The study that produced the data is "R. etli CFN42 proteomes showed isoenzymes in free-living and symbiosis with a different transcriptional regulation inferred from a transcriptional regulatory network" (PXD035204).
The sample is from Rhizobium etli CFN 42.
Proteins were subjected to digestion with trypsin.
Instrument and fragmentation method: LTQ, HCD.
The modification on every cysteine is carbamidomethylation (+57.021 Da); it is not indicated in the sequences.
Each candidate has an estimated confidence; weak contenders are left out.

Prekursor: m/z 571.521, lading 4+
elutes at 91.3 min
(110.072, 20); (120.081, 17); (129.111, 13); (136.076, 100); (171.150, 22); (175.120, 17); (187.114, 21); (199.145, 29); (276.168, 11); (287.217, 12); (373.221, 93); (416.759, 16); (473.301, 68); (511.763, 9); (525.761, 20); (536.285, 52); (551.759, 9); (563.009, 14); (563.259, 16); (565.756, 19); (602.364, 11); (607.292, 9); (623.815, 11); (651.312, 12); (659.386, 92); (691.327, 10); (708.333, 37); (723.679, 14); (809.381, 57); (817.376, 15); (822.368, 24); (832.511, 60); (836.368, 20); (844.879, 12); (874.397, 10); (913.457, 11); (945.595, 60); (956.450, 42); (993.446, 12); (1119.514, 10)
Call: NPARPQFTDHYFTGDYPTR
Estimated confidence: 0.99
Calculated monoisotopic mass: 2282.0505 Da
Explained intensity: 43%
Bonds covered: 11 of 18
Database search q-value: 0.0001
Protein: Amidophosphoribosyltransferase (purF, P77935)
Location: 458-476
Taxon: Rhizobium etli
Observed mass: 2282.055 Da
Order not shown by the fragments: A3-H10
Explained peaks: 136.076 (imm(Y)), 373.221 (y3), 809.381 (y7), 956.450 (y8), 708.333 (y6), 187.114 (y3 2+), 110.072 (imm(H)), 175.120 (y1), 120.081 (imm(F)), 723.679 (y18 3+), 651.312 (y5), 276.168 (y2), 691.327 (y17 3+), 1119.514 (y9), 874.397 (b15 2+)